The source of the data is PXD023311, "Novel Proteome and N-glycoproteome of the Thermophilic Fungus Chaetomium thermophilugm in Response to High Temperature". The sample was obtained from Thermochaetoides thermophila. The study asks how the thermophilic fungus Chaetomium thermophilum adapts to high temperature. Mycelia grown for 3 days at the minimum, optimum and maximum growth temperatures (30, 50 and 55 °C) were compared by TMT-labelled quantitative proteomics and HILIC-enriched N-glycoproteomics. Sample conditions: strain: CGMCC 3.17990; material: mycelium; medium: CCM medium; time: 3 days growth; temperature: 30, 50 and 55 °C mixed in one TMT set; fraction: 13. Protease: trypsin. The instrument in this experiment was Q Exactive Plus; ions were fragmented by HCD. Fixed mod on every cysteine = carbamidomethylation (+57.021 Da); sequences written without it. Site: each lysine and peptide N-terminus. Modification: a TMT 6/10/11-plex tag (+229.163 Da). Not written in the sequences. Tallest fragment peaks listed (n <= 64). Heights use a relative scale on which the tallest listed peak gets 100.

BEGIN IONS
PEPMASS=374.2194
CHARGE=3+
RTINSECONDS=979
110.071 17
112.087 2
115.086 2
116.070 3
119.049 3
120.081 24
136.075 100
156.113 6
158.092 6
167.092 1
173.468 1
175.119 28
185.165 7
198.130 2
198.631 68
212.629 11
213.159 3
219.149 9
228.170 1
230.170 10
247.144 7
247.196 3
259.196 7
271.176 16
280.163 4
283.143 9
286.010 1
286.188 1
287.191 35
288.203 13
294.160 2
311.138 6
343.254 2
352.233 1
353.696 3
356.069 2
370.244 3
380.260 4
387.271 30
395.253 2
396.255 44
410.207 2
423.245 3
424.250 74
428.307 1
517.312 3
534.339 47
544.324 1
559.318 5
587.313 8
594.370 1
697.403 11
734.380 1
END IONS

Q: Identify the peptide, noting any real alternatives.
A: GHYFVIR
P(correct): 99%

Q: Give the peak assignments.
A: 110.07 is H immonium, 112.09 is R-NH3 immonium, 120.08 is F immonium, 136.08 is Y immonium, 158.09 is y1-NH3, 175.12 is y1, 185.17 is int. VI-CO, 212.63 is b2++, 213.16 is int. VI, 219.15 is int. FV-CO, 230.17 is tag ion, 247.14 is int. FV, 259.20 is a1, 271.18 is y2-NH3, 283.14 is int. YF-CO, 287.19 is b1, 288.20 is y2, 294.16 is b3++, 311.14 is int. YF, 370.24 is y3-NH3, 387.27 is y3, 396.26 is a2, 410.21 is int. YFV, 424.25 is b2, 517.31 is y4-NH3, 534.34 is y4, 559.32 is a3, 587.31 is b3, 697.40 is y5, 734.38 is b4